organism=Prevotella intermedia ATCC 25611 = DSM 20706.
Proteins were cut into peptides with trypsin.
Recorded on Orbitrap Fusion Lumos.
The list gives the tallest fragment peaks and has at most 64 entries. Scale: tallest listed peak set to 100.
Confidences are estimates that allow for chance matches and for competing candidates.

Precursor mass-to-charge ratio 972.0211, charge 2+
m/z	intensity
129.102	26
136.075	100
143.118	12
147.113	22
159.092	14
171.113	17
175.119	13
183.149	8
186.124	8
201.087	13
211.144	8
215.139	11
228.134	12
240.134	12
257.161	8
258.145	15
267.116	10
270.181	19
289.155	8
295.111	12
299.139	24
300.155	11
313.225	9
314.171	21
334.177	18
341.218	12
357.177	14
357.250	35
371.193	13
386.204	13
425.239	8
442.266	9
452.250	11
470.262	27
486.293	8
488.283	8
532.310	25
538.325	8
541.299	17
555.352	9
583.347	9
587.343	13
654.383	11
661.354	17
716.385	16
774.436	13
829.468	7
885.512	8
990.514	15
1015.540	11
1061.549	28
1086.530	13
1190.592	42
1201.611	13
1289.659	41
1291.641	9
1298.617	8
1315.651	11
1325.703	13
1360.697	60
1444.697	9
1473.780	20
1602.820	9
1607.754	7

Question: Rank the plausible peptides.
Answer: LGVAEIAVEASEIEKEQK - 0.99

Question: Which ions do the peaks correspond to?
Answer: 129.102 y1-H2O, 143.118 a2, 147.113 y1, 171.113 b2, 201.087 internal-AE, 228.134 internal-GVA, 257.161 y2-H2O, 258.145 y2-NH3, 270.181 b3, 300.155 internal-VAE, 313.225 a4, 314.171 internal-AEI, 341.218 b4, 357.177 internal-GVAE, 371.193 internal-AVEA, 386.204 y3-H2O, 442.266 a5, 452.250 b5-H2O, 470.262 b5, 532.310 y4, 555.352 a6, 583.347 b6, 654.383 b7, 661.354 y5, 774.436 y6, 990.514 y8, 1061.549 y9, 1190.592 y10, 1289.659 y11, 1360.697 y12, 1473.780 y13, 1602.820 y14
Further peaks fit a co-eluting peptide: GLYYENGEWIETEPLK [z=2] - 334.177 b3, 357.250 y3, 486.293 y4, 587.343 y5, 716.385 y6, 829.468 y7, 1015.540 y8, 1201.611 y10, 1315.651 y11, 1444.697 y12, 1607.754 y13